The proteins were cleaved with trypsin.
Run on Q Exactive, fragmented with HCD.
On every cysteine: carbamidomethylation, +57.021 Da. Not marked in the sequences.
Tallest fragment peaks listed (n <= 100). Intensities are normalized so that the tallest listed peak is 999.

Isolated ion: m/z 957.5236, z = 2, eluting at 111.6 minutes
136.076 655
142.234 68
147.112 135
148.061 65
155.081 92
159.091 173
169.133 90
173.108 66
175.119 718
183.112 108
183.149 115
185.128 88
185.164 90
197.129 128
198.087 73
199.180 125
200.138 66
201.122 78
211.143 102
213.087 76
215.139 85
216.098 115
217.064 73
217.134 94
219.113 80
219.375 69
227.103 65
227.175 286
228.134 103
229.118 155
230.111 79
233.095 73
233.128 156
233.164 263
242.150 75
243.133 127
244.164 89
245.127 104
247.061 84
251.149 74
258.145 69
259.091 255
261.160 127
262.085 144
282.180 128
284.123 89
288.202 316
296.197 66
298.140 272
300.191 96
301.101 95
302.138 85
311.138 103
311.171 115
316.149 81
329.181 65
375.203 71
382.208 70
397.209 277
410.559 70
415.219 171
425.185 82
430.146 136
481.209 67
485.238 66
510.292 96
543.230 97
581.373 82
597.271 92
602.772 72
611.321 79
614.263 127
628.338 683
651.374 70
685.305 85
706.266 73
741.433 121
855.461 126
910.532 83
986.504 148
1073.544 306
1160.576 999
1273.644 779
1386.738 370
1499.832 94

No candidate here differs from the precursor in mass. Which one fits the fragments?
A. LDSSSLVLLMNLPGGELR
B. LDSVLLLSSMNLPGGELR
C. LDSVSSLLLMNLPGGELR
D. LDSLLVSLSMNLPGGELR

B, that is, LDSVLLLSSMNLPGGELR.

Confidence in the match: 99%
Fragment annotation: 1160.576 y11, 1273.644 y12, 175.119 y1, 628.338 y6, 1386.738 y13, 288.202 y2, 1073.544 y10, 227.175 internal LL, 397.209 b4-H2O, 298.140 b3-H2O, 415.219 b4, 229.118 b2, 986.504 y9, 282.180 internal SVL-H2O, 243.133 internal EL, 855.461 y8, 199.180 internal LL-CO, 741.433 y7, 183.149 internal LP-CO, 228.134 internal NL, 211.143 internal LP, 510.292 b5-H2O, 300.191 internal SVL, 1499.832 y14, 155.081 internal PG, 215.139 internal EL-CO, 910.532 b9-H2O, 316.149 b3, 611.321 y6-NH3, 201.122 a2, 382.208 internal NLPG, 200.138 internal NL-CO, 485.238 y9-NH3(2+)